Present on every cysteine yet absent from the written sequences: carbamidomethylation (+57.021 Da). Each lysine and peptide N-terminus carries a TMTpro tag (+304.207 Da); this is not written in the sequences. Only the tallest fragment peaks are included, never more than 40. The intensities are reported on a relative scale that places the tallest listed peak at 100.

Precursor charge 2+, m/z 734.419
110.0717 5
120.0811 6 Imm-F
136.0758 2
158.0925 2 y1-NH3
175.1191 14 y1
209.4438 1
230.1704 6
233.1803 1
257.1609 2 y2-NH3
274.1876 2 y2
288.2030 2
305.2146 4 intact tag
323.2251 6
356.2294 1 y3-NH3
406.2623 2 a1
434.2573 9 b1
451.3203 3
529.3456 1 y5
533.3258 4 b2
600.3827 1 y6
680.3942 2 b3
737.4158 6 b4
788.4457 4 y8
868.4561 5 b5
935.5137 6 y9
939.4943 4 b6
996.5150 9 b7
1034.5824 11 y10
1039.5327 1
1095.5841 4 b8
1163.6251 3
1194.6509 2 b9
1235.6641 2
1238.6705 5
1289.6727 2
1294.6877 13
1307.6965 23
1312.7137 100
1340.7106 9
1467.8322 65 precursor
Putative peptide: EVFGMAGVVVR (confident)
Elemental formula: C60[13C]7H111N15[15N]2O17S; Calculated monoisotopic mass: 1466.8240 Da; Matched intensity: 47%; Bonds covered: 10 of 10; Neutral mass: 1466.823 Da; Residues the ladder does not order: none

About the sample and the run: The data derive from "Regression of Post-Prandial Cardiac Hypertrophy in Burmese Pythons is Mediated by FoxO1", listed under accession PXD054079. The sample was prepared from Python bivittatus. Sample conditions: material: heart ventricle tissue; mixed: pooled feeding timepoints (TMT multiplex). The peptides come from proteins digested with trypsin. Instrument | Q Exactive HF-X. Charge deconvolution was applied to those fragments whose charge was readable.